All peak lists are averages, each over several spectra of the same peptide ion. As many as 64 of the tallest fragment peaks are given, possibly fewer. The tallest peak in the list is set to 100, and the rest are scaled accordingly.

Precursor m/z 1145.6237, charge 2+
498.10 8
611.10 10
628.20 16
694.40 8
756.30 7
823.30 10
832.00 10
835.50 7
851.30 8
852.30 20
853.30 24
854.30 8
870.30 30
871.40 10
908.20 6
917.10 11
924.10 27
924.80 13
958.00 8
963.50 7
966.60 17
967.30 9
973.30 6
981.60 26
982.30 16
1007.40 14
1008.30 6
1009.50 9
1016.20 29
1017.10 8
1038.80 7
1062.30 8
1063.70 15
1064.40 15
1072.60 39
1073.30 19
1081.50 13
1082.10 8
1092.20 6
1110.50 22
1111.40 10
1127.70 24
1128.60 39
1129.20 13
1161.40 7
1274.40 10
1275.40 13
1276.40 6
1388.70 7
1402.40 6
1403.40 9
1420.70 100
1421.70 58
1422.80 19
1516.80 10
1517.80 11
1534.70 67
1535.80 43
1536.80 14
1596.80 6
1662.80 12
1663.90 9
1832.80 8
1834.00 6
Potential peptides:
* NVDDALKNPNVTSVEHVVVLK, near certain
Mods: none | Elemental formula: C100H168N28O33 | Calculated monoisotopic mass: 2289.2329 Da | Cleavages seen: 14 of 20 | From protein: Acetyl-coenzyme A synthetase (acs, P27550) | Taxon: Escherichia coli | Residues the ladder does not order: N1-D3, A5-L6, S13-V14, H16-V17, V19-L20
Fragment matches: 1420.70: y13; 1534.70: y14; 1421.70: y13 isotope; 1535.80: y14 isotope; 1072.60: b20++; 870.30: b8; 924.10: y17++; 981.60: y18++; 853.30: b8-NH3; 1110.50: y10; 852.30: b8-H2O; 966.60: b18++; 628.20: b6; 1064.40: b10-NH3; 1081.50: b10; 1662.80: y15; 1517.80: y14-NH3; 917.10: b17++; 611.10: b6-NH3; 1516.80: y14-H2O; 832.00: y15++; 823.30: y7; 871.40: b8 isotope; 1111.40: y10 isotope; 1663.90: y15 isotope; 967.30: b9; 1009.50: y9; 694.40: y6; 854.30: b8-NH3 isotope; 498.10: b5-NH3; 1832.80: b17; 756.30: b7; 1596.80: b15; 1834.00: b17 isotope

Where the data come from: The material is from Escherichia coli. Ions fragmented via CID. Fragment masses are of low resolution, good to about 0.5 m/z.